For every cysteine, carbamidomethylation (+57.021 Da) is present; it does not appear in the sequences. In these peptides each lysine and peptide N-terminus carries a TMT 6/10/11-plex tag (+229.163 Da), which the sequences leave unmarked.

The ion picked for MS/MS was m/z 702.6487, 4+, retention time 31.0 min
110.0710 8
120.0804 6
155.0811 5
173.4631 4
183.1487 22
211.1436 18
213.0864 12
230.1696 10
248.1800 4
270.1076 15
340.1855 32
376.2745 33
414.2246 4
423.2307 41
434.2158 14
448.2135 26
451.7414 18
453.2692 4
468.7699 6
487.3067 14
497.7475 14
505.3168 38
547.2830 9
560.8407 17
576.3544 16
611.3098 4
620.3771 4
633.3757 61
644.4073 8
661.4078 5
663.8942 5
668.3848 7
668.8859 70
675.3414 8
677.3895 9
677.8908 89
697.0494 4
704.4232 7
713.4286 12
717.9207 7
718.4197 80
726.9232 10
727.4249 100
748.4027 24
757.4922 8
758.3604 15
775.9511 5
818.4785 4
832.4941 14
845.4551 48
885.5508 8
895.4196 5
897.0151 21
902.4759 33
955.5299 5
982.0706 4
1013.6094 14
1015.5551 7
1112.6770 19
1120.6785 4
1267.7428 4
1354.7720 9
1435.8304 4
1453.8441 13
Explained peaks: 376.2745 [y1 +K]; 505.3168 [y2 +E]; 576.3544 [y3 +A]; 633.3757 [y4 +G]; 748.4027 [y5 +N(deam)]; 845.4551 [y6 +P]; 423.2307 [y6++]; 902.4759 [y7 +G]; 451.7414 [y7++]; 1015.5551 [y8 +L]; 487.3067 [b5++]; 1120.6785 [b6 +F]; 560.8407 [b6++]; 1267.7428 [b7 +F]; 1354.7720 [b8 +S]; 677.8908 [b8++]; 1453.8441 [b9 +V]; 727.4249 [b9++]; 775.9511 [b10++ +P]; 832.4941 [b11++ +I]; 897.0151 [b12++ +E]; 982.0706 [b14++ +LG]; 414.2246 [y6-H2O++]; 668.8859 [b8-H2O++]; 1435.8304 [b9-H2O]; 718.4197 [b9-H2O++]; 155.0811 [internal GP]; 183.1487 [internal PI-CO]; 211.1436 [internal PI]; 213.0864 [internal PN(deam)]; 270.1076 [internal GPN(deam)]; 340.1855 [internal PIE]; 453.2692 [internal PIEL]; 120.0804 [immonium F]; 230.1696 [whole tag]
Candidate peptides:
1. KTGVEFFSVPIELGPN(deam)GAEK - 99%
Elemental formula: C121[13C]12H210N25[15N]3O37 | Calculated monoisotopic mass: 2806.5725 Da | Share of listed intensity explained: 78% | Backbone bonds with an ion: 15 of 19 | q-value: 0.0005 | From protein: Malate dehydrogenase (CTHT_0070260, G0SHJ7) | Location: 271-290 | Neutral mass: 2806.566 Da | Residues whose order the peaks leave open: K1-E5

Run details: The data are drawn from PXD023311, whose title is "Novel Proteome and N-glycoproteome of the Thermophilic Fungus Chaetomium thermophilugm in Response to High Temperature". The sample originates from Thermochaetoides thermophila. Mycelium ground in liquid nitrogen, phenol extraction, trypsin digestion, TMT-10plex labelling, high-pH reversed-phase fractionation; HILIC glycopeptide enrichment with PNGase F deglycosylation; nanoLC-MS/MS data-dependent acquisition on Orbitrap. Experimental condition: strain: CGMCC 3.17990; material: mycelium; medium: CCM medium; time: 3 days growth; temperature: 30, 50 and 55 °C mixed in one TMT set; fraction: 5. Digested with trypsin. Instrument: Q Exactive Plus (fragmentation by HCD).